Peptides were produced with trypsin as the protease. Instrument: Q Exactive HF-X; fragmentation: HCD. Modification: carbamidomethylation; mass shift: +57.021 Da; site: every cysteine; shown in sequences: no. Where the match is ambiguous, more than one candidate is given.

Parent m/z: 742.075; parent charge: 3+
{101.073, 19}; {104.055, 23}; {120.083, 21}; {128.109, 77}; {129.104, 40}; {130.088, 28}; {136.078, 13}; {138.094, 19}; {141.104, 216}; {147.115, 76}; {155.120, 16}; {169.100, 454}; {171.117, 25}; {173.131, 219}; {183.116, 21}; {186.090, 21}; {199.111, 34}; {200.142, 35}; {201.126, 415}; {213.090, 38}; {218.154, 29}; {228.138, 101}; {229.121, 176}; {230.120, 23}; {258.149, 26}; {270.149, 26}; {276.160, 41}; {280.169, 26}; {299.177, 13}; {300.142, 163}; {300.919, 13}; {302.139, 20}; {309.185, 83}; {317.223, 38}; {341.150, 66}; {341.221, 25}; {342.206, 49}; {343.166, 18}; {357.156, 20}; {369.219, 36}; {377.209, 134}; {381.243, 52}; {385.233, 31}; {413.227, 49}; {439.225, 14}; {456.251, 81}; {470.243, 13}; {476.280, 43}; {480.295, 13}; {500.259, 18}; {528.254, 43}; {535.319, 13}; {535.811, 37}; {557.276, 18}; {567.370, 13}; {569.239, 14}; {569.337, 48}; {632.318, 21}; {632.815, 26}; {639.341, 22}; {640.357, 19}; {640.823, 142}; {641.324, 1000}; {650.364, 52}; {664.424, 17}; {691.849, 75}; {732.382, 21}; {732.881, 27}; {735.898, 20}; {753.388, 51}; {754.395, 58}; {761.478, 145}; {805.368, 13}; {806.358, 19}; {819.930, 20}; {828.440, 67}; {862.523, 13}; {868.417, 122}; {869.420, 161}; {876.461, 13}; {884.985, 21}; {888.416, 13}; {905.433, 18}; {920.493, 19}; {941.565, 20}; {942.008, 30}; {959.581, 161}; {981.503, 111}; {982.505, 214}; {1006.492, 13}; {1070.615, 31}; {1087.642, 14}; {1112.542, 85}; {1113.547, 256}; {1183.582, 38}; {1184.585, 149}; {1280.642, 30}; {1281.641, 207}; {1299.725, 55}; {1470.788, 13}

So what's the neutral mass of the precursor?
From (m/z − 1.00728) × 3 we get 2223.203 Da.

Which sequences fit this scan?
* DIINLGQGNPDQPTPPHIVAK | 99%

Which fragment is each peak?
101.073 is Imm-Q, 129.104 is y1-18, 130.088 is y1-17, 147.115 is y1, 200.142 is y2-18, 201.126 is a2, 218.154 is y2, 229.121 is b2, 299.177 is internal-LGQ, 317.223 is y3, 341.150 is internal-PDQ, 341.221 is internal-IIN, 342.206 is b3, 357.156 is internal-GQGN, 381.243 is y7^2, 439.225 is b4-17, 456.251 is b4, 480.295 is y9^2, 535.319 is y10-18^2, 535.811 is y10-17^2, 567.370 is y5, 569.337 is b5, 650.364 is y12^2, 664.424 is y6, 735.898 is y14^2, 761.478 is y7, 819.930 is y16-17^2, 828.440 is y16^2, 862.523 is y8, 876.461 is y17-17^2, 884.985 is y17^2, 941.565 is y9-18, 942.008 is y18^2, 959.581 is y9, 1070.615 is y10-17, 1087.642 is y10, 1299.725 is y12, 1470.788 is y14
Probably mixed in: VTPAMLDNYVTEK (2+, m/z 740.88): 276.160 is y2, 369.219 is b4, 377.209 is y3, 476.280 is y4, 500.259 is b5, 639.341 is y5, 753.388 is y6, 868.417 is y7, 981.503 is y8, 1112.542 is y9, 1183.582 is y10, 1280.642 is y11